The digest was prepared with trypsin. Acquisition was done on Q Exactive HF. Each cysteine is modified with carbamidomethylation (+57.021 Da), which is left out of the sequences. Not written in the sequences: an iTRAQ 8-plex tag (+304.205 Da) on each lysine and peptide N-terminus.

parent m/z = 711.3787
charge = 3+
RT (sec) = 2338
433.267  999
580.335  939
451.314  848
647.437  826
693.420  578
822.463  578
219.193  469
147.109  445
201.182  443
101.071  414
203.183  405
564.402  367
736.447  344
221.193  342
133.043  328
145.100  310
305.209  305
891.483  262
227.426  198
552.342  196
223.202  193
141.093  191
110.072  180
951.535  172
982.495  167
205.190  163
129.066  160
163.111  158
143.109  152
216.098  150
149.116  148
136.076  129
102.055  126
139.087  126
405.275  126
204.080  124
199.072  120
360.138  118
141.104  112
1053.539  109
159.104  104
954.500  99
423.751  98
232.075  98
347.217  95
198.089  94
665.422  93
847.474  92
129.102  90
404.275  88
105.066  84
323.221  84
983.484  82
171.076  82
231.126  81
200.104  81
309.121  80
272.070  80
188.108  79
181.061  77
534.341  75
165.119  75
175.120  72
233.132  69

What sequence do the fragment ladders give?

With m/z 711.3787 and charge 3+, the precursor has a neutral mass of 2131.114 Da.

y series from the C-terminal end, starting value H2O + H+ (19.018):
y1 451.314: +432.296 = K(+304.21)
y2 564.402: +113.088 = L/I
y4 736.447: +172.045 = a gap that could be D + G
y6 951.535: +215.088 = a gap that could be N + T, or Q + S
Last y -> MH+ (whole peptide): 1180.59 = an open gap

Starting from a proton (1.007), the b series reads from the N-terminus:
b1 433.267: +432.260 = Q with the terminal +304.21
b2 580.335: +147.068 = F
b3 693.420: +113.085 = L/I
b4 822.463: +129.043 = E
b5 982.495: +160.032 = C(+57.02)
b6 1053.539: +71.044 = A

The complement of y 951.535 lies 128.05 from b 1053.539: Q

Sequence with mass gaps: QFLECAQ(215.088 Da)(172.045 Da)LK. L is written for L/I.

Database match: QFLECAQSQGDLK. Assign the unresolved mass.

Gap 215.088 -> SQ (215.091)
Gap 172.045 -> GD (172.048)
Calculated mass 2131.119 Da; observed 2131.114 Da.

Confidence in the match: 99%
Marked peaks: 101.071: immonium Q; 102.055: immonium E; 133.043: immonium C(cam); 305.209: tag ion; 405.275: a1+; 423.751: y5-H2O++; 433.267: b1+; 451.314: y1+; 552.342: a2+; 564.402: y2+; 580.335: b2+; 665.422: a3+; 693.420: b3+; 736.447: y4+; 822.463: b4+; 847.474: y5-NH3+; 951.535: y6+; 954.500: a5+; 982.495: b5+; 1053.539: b6+